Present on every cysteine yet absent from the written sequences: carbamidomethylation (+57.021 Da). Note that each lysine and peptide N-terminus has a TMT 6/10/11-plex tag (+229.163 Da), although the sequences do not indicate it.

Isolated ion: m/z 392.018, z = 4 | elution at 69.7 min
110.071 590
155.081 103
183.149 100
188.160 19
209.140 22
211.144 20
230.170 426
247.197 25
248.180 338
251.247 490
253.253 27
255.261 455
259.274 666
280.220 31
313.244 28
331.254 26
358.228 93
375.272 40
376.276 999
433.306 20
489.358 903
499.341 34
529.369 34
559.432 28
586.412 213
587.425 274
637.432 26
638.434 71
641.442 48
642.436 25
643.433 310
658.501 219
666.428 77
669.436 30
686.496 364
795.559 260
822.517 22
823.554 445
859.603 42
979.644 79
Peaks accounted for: imm H = 110.07 | int GP = 155.08 | int PL-CO = 183.15 | int PL = 211.14 | intact tag = 230.17 | y1 = 376.28 | y2 = 489.36 | a1 = 559.43 | y3 = 586.41 | b1 = 587.43 | y4 = 643.43 | a2 = 658.50 | b2 = 686.50 | a3 = 795.56 | b3 = 823.55 | b5 = 979.64
Sequence: KVHVGPLK
Confidence in the match: secure
Other contenders: none in contention
PTMs: only the fixed ones
Chemical formula: C65[13C]12H132N15[15N]3O15
Calculated monoisotopic mass: 1564.0433 Da
Bond coverage: 7 of 7
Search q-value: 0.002

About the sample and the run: The sample is from Mytilus galloprovincialis. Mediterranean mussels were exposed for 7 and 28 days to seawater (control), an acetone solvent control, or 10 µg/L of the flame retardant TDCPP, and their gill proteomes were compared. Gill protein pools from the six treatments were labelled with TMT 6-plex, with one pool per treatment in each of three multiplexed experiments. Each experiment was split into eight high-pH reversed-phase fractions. The peptides come from proteins digested with trypsin. Spectra were acquired on LTQ Orbitrap Elite.